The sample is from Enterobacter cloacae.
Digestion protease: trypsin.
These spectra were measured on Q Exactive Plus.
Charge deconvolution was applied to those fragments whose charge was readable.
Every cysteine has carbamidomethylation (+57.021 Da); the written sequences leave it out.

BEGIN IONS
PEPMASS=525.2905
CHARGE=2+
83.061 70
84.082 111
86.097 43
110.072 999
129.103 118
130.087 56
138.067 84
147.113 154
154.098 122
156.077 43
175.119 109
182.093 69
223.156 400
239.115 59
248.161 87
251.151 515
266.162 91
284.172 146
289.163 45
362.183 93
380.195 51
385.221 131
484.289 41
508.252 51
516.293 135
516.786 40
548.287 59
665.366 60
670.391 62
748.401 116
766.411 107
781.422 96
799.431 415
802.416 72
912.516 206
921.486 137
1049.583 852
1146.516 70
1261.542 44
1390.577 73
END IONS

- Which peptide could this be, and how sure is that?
  HLESVVTHK
Probability: 99%

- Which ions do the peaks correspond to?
  147.113 y1+
284.172 y2+
385.221 y3+
484.289 y4+
670.391 y6+
799.431 y7+
912.516 y8+
251.151 b2+
380.195 b3+
665.366 b6+
766.411 b7+
129.103 y1-H2O+
130.087 y1-NH3+
266.162 y2-H2O+
781.422 y7-H2O+
362.183 b3-H2O+
548.287 b5-H2O+
748.401 b7-H2O+
223.156 a2+
1049.583 prec+
239.115 internal-TH
84.082 K-NH3 immonium
86.097 L/I immonium
110.072 H immonium

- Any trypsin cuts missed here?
  Count: 0.

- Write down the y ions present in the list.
  y1, y2, y3, y4, y6, y7 and y8.

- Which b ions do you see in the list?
  b2, b3, b6 and b7.